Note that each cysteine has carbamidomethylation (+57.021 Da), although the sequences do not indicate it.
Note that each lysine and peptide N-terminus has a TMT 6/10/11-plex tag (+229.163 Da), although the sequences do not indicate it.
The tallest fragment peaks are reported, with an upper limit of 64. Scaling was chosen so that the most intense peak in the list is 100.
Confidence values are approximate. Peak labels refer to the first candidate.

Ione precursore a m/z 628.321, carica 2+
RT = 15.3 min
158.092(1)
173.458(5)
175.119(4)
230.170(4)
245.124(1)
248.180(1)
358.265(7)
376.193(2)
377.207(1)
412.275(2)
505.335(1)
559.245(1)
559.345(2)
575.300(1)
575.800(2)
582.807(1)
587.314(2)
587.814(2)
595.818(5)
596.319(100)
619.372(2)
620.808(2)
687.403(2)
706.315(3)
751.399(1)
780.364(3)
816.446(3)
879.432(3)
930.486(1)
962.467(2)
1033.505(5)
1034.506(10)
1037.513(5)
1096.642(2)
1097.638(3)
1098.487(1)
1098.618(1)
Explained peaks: 158.092 = y1-17, 175.119 = y1, 230.170 = cleaved tag, 245.124 = y2-17, 376.193 = y3, 377.207 = b1, 412.275 = b2-64, 559.345 = b3-64, 596.319 = precursor-64^2+, 687.403 = b4-64, 751.399 = b4, 780.364 = y6, 816.446 = b5-64, 879.432 = y7, 930.486 = b6-64
Top candidate: M[+15.9949]VFQENSR
ID confidence: strong
Lower-ranked matches: none in contention
Modified residues: oxidation on M1; Calculated mass: 1254.6230 Da; Intensity explained: 66%; Backbone bonds with an ion: 5 of 7; Order not shown by the fragments: F3-Q4, N6-S7

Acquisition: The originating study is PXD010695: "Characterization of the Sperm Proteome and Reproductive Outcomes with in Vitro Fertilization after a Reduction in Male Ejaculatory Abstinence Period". The sample was sourced from Homo sapiens. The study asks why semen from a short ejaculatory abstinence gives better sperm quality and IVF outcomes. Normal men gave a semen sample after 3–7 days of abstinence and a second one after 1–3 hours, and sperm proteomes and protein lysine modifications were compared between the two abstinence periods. Experimental condition: material: sperm from semen; clinical group: normal. The proteins underwent trypsin digestion. Instrument: Orbitrap Fusion, HCD.